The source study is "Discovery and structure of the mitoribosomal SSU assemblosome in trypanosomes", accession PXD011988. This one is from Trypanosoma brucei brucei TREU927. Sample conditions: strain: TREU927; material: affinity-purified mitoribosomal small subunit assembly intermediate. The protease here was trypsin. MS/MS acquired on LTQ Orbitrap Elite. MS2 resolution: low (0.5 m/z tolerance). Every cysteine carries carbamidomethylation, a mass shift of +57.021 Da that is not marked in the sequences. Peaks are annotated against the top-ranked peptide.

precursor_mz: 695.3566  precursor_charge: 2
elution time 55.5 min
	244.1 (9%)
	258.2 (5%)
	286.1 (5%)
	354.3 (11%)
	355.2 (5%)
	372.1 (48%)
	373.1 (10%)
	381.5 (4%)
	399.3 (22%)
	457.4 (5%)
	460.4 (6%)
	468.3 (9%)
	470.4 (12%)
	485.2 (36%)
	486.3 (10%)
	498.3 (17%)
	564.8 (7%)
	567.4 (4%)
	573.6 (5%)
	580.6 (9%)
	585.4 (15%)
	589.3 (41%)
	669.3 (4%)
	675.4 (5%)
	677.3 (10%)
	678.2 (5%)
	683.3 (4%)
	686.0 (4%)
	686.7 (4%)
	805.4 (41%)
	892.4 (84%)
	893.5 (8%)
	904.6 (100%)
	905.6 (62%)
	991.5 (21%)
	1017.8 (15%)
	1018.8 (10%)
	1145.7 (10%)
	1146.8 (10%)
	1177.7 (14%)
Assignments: 805.4 = y7, 892.4 = y8 +S, 991.5 = y9 +V, 1177.7 = y10 +W, 589.3 = y10^2+, 399.3 = b3 +LVW, 498.3 = b4 +V, 585.4 = b5 +S, 580.6 = y10-18^2+, 567.4 = b5-18, 470.4 = a4, 893.5 = y8 isotope
Peptide: LVWVSPMEAMAR (good, 90%)
Chemical formula: C62H100N16O16S2
From protein: Uncharacterized protein (Tb04.2H8.690, Q583Y4)
Order taken from the database: L1-V2, P6-R12